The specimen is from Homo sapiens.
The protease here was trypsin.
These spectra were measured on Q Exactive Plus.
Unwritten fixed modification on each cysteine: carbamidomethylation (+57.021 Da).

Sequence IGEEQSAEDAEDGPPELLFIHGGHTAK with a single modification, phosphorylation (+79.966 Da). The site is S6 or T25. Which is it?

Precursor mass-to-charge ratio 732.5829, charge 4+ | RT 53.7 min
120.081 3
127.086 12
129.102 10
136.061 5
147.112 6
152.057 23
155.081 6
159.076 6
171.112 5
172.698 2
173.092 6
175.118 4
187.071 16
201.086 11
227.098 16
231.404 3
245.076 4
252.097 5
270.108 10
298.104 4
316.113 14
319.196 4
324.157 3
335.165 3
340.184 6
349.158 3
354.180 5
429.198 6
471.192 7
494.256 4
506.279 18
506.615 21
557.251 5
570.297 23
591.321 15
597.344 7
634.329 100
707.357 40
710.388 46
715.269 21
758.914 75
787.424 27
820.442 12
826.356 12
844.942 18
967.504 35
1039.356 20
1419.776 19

Judged by y7 at 707.357, y13++ at 710.388 and y14++ at 758.914, the fit is to S6 and not to T25. The location is S6: IGEEQS(ph)AEDAEDGPPELLFIHGGHTAK.

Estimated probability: 0.99
Matched peaks: y14++ at 758.914; y13++ at 710.388; y7 at 707.357; y9 at 967.504; y15++ at 787.424; y6 at 570.297; y14+++ iso1 at 506.615; b9 at 1039.356; y13 at 1419.776; y16++ at 844.942; y14+++ at 506.279; GE internal at 187.071; GEE internal at 316.113; y8 at 820.442; b8-H3PO4 at 826.356; GP-CO internal at 127.086; AE internal at 201.086; y1-H2O at 129.102; DGP internal at 270.108; y11++ at 597.344; b4 at 429.198; PEL internal at 340.184; GE-CO internal at 159.076; GP internal at 155.081; TA internal at 173.092; y1 at 147.112; b5 at 557.251; y7++ at 354.180; b2 at 171.112; GEE-H2O internal at 298.104; ED internal at 245.076; y3 at 319.196; PPE internal at 324.157; immonium F at 120.081